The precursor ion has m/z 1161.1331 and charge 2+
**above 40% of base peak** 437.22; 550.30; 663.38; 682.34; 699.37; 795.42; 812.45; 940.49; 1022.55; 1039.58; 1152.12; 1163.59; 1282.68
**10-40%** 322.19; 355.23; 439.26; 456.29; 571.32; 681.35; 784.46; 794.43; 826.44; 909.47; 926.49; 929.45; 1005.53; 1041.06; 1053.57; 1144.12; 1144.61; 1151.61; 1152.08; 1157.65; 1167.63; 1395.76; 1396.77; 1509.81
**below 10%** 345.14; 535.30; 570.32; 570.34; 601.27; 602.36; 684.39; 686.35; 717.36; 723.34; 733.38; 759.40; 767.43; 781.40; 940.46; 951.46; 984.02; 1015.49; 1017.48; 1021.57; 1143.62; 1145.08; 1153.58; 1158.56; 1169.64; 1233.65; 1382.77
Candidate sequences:
- QLLTNELNIQTINYILDFR (confident, 99%)
Mods: none; Precursor mass error: +3.9 ppm; Matched intensity: 76%; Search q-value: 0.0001; Protein: PHD-type domain-containing protein (XAT740_LOCUS17707, A0A814N4J9); Measured neutral mass: 2320.252 Da
Annotation: 550.30 -> y4, 940.49 -> y7, 1152.12 -> precursor-H2O++, 682.34 -> b6-NH3, 1282.68 -> y10, 437.22 -> y3, 663.38 -> y5, 1039.58 -> b9, 1022.55 -> b9-NH3, 812.45 -> b7, 699.37 -> b6, 795.42 -> b7-NH3, 322.19 -> y2, 926.49 -> b8, 826.44 -> y6, 456.29 -> b4, 909.47 -> b8-NH3, 1053.57 -> y8, 355.23 -> b3, 1167.63 -> b10, 794.43 -> b7-H2O, 784.46 -> a7, 1509.81 -> y12, 1396.77 -> y11 13C, 439.26 -> b4-NH3, 681.35 -> b6-H2O, 1395.76 -> y11, 570.32 -> b5, 345.14 -> internal-TNE, 984.02 -> y16++, 1021.57 -> b9-H2O

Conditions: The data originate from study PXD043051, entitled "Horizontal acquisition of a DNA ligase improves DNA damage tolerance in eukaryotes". Sampled organism(s): Adineta vaga. Conditions of this sample: material: whole animal soluble protein extract. Protein cleavage by trypsin. What were the spectra measured on? timsTOF Pro.